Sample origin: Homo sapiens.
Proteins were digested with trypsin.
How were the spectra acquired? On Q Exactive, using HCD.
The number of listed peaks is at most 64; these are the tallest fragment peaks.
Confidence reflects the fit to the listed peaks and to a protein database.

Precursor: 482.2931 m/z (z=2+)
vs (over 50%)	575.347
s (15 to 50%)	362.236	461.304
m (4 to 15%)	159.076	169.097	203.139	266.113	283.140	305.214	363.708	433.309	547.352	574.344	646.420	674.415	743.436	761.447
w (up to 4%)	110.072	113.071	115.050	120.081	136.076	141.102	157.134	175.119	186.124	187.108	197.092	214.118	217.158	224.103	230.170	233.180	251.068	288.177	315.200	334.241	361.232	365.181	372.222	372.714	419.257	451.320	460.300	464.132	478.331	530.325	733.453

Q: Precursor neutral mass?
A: The expression (m/z − 1.00728) × 2 evaluates to 962.572 Da.

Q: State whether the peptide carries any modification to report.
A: Yes, this peptide has a TMTpro tag on the N-terminus.

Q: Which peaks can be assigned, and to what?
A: 159.076 int SA, 169.097 int VS-H2O, 186.124 int VN-CO, 187.108 int VS, 203.139 y(2), 214.118 int VN, 305.214 intact tag, 334.241 a(1), 362.236 b(1), 433.309 a(2), 461.304 b(2), 547.352 a(3), 575.347 b(3), 646.420 a(4), 674.415 b(4), 733.453 a(5), 743.436 b(5)-H2O, 761.447 b(5)

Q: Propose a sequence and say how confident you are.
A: [TMTpro]-GVNVSAL
Confidence: 85%

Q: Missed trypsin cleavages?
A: None present.